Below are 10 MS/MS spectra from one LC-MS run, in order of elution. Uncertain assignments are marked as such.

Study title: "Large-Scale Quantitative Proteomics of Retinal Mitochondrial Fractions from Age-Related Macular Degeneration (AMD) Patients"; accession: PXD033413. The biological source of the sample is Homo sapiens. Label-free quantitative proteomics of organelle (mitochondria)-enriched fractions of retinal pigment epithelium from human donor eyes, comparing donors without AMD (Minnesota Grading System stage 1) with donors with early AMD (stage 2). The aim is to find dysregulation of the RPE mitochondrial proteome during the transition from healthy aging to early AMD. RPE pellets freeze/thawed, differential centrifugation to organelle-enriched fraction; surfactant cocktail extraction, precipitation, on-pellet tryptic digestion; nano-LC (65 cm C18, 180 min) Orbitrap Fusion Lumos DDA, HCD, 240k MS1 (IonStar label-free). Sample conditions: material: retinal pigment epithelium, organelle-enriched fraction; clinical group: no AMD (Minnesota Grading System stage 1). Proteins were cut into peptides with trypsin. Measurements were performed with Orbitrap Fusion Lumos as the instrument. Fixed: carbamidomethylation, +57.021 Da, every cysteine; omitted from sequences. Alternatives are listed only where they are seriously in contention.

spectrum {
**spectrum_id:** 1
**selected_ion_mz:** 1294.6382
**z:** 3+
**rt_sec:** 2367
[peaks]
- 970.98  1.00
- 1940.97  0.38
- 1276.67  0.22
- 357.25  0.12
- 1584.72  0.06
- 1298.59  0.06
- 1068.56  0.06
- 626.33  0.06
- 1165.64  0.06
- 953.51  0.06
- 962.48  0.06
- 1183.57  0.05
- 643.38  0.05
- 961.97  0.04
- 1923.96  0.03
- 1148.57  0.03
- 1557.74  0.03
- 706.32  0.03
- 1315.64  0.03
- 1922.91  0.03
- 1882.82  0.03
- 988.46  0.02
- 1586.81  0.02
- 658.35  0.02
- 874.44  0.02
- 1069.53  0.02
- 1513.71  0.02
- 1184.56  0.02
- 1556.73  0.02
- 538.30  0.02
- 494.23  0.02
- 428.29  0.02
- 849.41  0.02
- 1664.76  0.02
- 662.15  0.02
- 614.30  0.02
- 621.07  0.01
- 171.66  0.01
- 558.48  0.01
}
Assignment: no peptide assigned

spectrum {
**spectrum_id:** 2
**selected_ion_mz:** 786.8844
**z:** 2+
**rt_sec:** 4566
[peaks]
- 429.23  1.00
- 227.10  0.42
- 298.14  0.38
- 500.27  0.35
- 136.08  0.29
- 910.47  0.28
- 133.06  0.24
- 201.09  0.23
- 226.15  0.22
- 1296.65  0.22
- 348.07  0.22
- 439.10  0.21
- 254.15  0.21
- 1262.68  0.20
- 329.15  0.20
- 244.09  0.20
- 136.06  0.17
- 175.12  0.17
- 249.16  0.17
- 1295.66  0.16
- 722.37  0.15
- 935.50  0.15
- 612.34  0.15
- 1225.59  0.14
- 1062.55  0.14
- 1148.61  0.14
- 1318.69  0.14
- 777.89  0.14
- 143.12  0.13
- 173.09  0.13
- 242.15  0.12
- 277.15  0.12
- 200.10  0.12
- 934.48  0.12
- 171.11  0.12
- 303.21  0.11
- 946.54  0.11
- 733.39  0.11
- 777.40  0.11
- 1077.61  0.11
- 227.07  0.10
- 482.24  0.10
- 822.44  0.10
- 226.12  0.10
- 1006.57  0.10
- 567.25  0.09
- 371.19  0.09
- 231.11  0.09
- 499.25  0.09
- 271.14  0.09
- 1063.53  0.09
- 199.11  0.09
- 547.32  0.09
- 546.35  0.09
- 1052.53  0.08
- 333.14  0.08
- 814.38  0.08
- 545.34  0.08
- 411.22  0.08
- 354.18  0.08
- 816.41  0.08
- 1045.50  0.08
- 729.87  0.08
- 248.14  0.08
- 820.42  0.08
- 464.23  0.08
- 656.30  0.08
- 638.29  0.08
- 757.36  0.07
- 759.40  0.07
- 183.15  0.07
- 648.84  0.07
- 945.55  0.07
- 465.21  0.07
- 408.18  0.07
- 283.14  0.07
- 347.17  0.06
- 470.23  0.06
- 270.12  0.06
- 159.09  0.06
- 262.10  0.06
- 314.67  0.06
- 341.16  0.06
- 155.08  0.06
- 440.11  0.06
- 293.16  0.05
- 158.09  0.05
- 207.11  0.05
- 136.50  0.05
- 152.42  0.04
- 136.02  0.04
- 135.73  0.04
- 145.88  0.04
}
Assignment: AVAEQLFGPQAQAEN
Confidence: 90%
Fragment annotation:
y1	133.06
y2	262.10
y3	333.14
y7	757.36
y8	814.38
b2	171.11
b3	242.15
b4	371.19
b5	499.25
b6	612.34
b7	759.40
b8	816.41
y2-H2O	244.09
a2	143.12
p-H2O^2+	777.89

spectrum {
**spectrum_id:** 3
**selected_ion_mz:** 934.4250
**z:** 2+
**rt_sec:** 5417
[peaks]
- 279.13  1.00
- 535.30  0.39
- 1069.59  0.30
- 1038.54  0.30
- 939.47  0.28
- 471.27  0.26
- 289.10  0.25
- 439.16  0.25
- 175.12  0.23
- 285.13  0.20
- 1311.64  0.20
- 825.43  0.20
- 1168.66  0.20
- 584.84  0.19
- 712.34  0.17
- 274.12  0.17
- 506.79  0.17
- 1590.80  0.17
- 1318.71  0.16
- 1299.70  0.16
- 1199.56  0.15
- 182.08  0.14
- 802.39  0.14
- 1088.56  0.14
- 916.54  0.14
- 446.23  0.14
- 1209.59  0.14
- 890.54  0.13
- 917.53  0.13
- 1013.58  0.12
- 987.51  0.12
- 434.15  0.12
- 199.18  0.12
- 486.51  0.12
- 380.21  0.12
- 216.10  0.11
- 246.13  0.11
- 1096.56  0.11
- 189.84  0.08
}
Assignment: HFIEQGINVCLCQSY
Confidence: 99%
Fragment annotation:
y1	182.08
b2	285.13
b6	712.34
b7	825.43
b8	939.47
b9	1038.54
b11	1311.64
b3-H2O	380.21
CLC internal	434.15

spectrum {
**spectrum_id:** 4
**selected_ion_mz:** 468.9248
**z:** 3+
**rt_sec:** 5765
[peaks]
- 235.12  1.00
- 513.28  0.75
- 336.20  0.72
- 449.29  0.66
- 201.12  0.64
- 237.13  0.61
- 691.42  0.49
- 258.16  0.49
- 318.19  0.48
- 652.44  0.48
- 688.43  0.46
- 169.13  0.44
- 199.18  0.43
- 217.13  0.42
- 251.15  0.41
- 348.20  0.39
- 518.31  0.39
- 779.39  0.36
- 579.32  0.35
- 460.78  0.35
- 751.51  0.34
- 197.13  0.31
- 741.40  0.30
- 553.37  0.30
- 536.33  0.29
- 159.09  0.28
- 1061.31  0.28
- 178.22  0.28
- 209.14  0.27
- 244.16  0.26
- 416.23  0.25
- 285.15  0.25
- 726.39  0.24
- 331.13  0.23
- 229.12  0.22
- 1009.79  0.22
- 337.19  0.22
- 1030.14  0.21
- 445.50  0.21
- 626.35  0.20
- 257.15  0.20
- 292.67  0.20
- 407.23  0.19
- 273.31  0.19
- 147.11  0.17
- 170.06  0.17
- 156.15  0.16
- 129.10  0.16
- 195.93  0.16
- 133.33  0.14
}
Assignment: HVVLSQDIPHIF
Confidence: 99%
Fragment annotation:
y3	416.23
y4	513.28
y4^2+	257.15
y6	741.40
b2	237.13
b3	336.20
b4	449.29
b5	536.33
b3-H2O	318.19
b5-H2O	518.31
a2	209.14
SQD internal	331.13
IPH internal	348.20

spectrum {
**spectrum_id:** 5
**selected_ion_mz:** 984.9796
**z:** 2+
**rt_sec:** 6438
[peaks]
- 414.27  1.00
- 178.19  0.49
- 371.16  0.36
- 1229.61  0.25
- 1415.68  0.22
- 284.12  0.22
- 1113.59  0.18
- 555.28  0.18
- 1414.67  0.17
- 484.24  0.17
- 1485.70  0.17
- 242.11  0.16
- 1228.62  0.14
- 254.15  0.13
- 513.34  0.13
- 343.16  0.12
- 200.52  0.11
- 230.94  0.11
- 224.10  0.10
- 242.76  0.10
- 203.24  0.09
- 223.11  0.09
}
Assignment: unknown

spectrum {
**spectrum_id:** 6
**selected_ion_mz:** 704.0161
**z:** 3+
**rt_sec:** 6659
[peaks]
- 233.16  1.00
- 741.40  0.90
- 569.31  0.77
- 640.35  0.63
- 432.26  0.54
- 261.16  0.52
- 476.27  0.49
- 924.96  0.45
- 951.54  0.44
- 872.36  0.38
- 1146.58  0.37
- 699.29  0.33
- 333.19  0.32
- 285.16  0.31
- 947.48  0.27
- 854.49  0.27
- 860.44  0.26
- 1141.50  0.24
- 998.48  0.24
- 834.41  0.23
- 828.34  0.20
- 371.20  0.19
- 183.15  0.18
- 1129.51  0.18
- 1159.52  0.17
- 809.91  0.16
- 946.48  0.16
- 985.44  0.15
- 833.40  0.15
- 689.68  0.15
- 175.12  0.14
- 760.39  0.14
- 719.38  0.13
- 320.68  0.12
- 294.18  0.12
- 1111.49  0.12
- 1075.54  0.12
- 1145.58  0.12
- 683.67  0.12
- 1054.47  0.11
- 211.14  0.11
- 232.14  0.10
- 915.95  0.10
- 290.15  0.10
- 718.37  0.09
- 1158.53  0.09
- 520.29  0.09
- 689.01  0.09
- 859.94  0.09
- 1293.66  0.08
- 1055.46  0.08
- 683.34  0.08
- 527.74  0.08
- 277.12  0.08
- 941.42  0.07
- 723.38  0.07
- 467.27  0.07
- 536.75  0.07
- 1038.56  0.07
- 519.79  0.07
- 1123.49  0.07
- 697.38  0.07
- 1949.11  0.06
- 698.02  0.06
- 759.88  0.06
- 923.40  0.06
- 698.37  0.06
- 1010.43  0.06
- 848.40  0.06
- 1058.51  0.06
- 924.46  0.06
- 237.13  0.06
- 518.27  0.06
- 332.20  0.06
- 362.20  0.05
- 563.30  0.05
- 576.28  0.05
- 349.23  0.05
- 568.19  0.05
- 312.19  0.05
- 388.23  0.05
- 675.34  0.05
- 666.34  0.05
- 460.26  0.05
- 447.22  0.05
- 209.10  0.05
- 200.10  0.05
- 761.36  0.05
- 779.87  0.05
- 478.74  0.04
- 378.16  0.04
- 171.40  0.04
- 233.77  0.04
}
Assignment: LFETVEELSSPLTAHVTGR, carrying an aluminium ion in place of three protons (+23.958 Da) at an undetermined site
Confidence: 90%
Fragment annotation:
y1	175.12
y2	232.14
y3	333.19
y4	432.26
y5	569.31
y5^2+	285.16
y6	640.35
y6^2+	320.68
y7	741.40
y7^2+	371.20
y8	854.49
y9	951.54
y9^2+	476.27
y10^2+	519.79
y11^2+	563.30
b2	261.16
b7	872.36
b8	985.44
b10	1159.52
y7-H2O^2+	362.20
y9-H2O^2+	467.27
b9-H2O	1054.47
b10-H2O	1141.50
a2	233.16
p-H2O^3+	698.02
PL-CO internal	183.15
AH internal	209.10
PL internal	211.14
HV internal	237.13
PLT-H2O internal	294.18
PLT internal	312.19
PLTAH internal	520.29

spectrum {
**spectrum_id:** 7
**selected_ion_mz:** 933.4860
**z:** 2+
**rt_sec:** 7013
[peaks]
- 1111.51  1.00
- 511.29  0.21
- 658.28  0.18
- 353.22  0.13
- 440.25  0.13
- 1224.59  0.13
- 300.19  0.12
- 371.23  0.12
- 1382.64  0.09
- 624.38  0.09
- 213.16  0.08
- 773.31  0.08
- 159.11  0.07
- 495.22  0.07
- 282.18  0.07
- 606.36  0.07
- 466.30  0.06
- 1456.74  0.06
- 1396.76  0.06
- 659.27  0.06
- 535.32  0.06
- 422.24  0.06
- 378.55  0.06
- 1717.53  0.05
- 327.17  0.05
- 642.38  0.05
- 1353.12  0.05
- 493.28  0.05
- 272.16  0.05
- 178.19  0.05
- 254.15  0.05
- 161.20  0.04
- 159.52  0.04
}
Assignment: SVLALSAIPGAIDYCTSK
Confidence: 90%
Fragment annotation:
y4	495.22
y5	658.28
y6	773.31
y10	1111.51
y11	1224.59
y13	1382.64
b3	300.19
b4	371.23
b7	642.38
b3-H2O	282.18
b4-H2O	353.22
b5-H2O	466.30
b7-H2O	624.38
a2	159.11
VL internal	213.16

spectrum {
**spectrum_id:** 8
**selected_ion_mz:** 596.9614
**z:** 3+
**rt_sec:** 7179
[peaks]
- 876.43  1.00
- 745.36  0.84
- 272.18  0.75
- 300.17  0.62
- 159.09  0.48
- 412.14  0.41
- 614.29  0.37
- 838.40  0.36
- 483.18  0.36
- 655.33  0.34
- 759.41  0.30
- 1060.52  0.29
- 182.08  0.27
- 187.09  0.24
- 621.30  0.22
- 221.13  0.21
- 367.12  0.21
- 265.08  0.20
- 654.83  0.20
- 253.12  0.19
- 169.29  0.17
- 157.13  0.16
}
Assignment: LWFTLDHPPKDWAY
Confidence: 90%
Fragment annotation:
y1	182.08
y2	253.12
y7	876.43
y10^2+	621.30
y12^2+	745.36
y13^2+	838.40
b2	300.17
a2	272.18
W immonium	159.09

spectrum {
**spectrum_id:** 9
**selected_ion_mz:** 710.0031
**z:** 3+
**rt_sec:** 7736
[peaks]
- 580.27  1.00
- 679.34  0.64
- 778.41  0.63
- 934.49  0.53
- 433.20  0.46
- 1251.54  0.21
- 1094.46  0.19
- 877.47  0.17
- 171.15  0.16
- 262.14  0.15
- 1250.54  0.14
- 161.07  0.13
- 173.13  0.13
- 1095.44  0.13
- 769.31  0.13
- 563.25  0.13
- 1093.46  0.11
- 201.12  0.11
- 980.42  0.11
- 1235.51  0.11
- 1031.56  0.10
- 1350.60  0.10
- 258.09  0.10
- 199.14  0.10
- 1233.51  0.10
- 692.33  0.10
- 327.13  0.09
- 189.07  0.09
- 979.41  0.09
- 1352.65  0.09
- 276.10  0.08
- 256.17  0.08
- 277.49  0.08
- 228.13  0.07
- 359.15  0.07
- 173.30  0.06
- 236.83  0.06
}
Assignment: GMSLNLEPDNVGVVVFGNDK with an aluminium ion in place of three protons (+23.958 Da) (unlocalised)
Confidence: 90%
Fragment annotation:
y2	262.14
y4	433.20
y5	580.27
y6	679.34
y7	778.41
y8	877.47
y9	934.49
y13^2+	692.33
b2	189.07
b3	276.10
b10	1095.44
b12	1251.54
b13	1350.60
y3-NH3	359.15
y5-NH3	563.25
b3-H2O	258.09
b12-H2O	1233.51
a2	161.07
VV-CO internal	171.15
SL-CO internal	173.13
VV internal	199.14
SL internal	201.12
LN internal	228.13
VGV internal	256.17

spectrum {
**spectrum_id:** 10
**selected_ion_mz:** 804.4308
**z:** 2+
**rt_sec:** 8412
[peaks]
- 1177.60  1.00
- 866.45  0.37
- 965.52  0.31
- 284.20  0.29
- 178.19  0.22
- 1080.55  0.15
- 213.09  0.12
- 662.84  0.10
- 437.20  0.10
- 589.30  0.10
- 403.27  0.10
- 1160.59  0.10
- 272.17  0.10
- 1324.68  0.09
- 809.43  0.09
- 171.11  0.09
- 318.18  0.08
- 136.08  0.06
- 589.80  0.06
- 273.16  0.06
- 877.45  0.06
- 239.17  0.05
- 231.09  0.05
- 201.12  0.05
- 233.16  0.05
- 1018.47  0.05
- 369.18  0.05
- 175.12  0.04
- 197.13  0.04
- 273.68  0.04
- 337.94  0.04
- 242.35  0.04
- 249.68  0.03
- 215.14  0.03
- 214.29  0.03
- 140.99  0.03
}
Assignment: IGLFPDVGGGYFLPR
Confidence: 99%
Fragment annotation:
y1	175.12
y2	272.17
y7	809.43
y8	866.45
y9	965.52
y10	1080.55
y11	1177.60
y11^2+	589.30
y12^2+	662.84
b2	171.11
b3	284.20
PD internal	213.09
GLF internal	318.18
Y immonium	136.08